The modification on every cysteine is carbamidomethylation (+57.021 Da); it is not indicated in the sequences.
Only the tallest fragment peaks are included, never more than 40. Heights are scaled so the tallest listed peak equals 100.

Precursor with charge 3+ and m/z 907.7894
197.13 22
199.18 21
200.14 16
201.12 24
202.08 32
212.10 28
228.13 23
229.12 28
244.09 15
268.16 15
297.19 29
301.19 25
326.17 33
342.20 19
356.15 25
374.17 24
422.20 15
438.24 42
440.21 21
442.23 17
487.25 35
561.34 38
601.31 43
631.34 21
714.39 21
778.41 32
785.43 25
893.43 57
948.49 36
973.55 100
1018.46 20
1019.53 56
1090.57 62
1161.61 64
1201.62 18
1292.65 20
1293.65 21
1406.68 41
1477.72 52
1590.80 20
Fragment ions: 1161.61 -> y11; 1090.57 -> y10; 1019.53 -> y9; 1477.72 -> y14; 601.31 -> y5; 438.24 -> y4; 1406.68 -> y13; 948.49 -> y8; 487.25 -> b5; 202.08 -> internal SN; 301.19 -> y3; 785.43 -> y7; 356.15 -> b4-H2O; 374.17 -> b4; 228.13 -> internal NI; 1293.65 -> y12 isotope; 714.39 -> y6; 1590.80 -> y15; 1292.65 -> y12; 1018.46 -> b10; 200.14 -> internal NI-CO
Top hit: ATSNICTAQALLANMAAAYAIYHGPK [0.99]
PTMs: only the fixed ones
Formula: C119H189N33O36S2
Theoretical neutral mass: 2720.3414 Da
Matched intensity: 56%
Species: Phaeodactylum tricornutum
Precursor neutral mass: 2720.346 Da
Residues whose order the peaks leave open: A1-N4, C6-A10, G24-K26

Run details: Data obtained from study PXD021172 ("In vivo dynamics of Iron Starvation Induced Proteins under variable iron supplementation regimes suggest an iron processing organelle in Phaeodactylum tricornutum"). The sample derives from Phaeodactylum tricornutum. The sample: material: cells. Peptides were produced with trypsin as the protease. The measurements were made on Q Exactive Plus.